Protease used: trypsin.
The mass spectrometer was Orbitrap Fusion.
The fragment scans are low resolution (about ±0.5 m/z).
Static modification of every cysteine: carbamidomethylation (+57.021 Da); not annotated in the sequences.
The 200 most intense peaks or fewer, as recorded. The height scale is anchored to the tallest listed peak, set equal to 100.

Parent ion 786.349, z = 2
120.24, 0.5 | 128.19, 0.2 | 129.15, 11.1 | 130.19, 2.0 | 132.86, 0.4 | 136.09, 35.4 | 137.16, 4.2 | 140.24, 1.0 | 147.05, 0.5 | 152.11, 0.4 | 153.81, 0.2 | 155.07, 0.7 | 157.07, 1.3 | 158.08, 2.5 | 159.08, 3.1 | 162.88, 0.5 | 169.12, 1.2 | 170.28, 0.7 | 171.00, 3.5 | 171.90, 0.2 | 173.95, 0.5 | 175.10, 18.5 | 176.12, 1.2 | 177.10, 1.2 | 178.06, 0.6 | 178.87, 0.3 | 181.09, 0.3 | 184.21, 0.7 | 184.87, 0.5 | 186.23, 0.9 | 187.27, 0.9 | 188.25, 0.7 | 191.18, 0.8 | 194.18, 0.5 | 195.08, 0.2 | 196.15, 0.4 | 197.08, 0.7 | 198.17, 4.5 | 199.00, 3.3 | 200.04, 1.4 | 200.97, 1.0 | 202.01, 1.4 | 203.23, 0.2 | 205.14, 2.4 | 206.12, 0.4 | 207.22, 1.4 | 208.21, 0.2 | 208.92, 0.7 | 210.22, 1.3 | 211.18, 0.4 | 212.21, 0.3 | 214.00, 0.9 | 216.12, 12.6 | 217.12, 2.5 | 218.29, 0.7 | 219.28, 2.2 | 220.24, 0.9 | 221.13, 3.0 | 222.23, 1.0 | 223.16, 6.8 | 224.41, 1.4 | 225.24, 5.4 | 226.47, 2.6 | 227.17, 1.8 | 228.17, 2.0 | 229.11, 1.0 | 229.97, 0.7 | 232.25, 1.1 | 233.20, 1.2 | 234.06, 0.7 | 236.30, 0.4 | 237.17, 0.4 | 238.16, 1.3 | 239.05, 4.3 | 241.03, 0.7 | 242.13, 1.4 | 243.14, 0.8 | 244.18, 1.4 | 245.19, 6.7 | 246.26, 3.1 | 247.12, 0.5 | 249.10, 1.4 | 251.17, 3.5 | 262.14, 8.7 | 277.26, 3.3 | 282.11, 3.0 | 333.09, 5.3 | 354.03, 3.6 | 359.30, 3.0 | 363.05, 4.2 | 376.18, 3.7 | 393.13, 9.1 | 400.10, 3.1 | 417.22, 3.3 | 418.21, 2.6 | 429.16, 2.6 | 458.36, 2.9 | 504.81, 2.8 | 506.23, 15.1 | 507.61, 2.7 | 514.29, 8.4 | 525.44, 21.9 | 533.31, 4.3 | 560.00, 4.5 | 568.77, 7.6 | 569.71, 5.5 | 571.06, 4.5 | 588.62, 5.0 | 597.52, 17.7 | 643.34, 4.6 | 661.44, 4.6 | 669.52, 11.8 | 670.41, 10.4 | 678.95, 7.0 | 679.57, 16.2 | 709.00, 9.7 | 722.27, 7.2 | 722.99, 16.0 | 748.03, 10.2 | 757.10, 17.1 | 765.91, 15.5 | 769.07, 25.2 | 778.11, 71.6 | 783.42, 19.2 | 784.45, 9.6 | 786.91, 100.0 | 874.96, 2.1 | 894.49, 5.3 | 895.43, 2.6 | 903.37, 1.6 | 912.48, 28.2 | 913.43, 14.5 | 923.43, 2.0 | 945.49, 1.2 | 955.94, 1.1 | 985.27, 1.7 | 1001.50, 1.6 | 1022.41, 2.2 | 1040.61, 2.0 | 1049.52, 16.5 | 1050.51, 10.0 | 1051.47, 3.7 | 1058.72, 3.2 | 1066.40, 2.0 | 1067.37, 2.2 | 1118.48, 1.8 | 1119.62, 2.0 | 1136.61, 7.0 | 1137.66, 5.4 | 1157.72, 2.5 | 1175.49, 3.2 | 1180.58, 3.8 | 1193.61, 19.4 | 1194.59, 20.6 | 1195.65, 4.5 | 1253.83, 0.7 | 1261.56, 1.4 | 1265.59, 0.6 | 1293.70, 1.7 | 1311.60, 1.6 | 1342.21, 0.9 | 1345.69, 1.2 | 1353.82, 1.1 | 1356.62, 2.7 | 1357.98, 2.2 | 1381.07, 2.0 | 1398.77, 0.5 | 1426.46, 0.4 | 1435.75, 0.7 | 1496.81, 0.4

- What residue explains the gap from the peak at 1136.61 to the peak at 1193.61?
  It works out to 57.00, which fits glycine (G) (residue mass 57.02).

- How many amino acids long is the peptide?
  The peptide is 14 residues long.

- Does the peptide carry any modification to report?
  No modifications to list.

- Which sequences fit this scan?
  GASYGSHENYLMSR, confident

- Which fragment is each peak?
    175.10 y1+ +R
  262.14 y2+ +S
  393.13 y3+ +M
  506.23 y4+ +L
  669.52 y5+ +Y
  783.42 y6+ +N
  912.48 y7+ +E
  1049.52 y8+ +H
  525.44 y8++
  1136.61 y9+ +S
  568.77 y9++
  1193.61 y10+ +G
  597.52 y10++
  1356.62 y11+ +Y
  678.95 y11++
  722.27 y12++ +S
  129.15 b2+ +GA
  216.12 b3+ +S
  903.37 b9+
  1066.40 b10+ +Y
  158.08 y1-NH3+
  245.19 y2-NH3+
  376.18 y3-NH3+
  894.49 y7-H2O+
  1118.48 y9-H2O+
  1119.62 y9-NH3+
  1175.49 y10-H2O+
  198.17 b3-H2O+
  136.09 Y immonium
  784.45 y6+ 13C
  913.43 y7+ 13C
  1050.51 y8+ 13C
  1137.66 y9+ 13C

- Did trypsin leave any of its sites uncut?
  No site was missed.

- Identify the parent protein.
  Pup deamidase/depupylase (dop, A0QZ49), residues 150 to 163.

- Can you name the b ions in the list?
  b2, b3, b9 and b10.

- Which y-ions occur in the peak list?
  y1, y2, y3, y4, y5, y6, y7, y8, y9, y10, y11 and y12.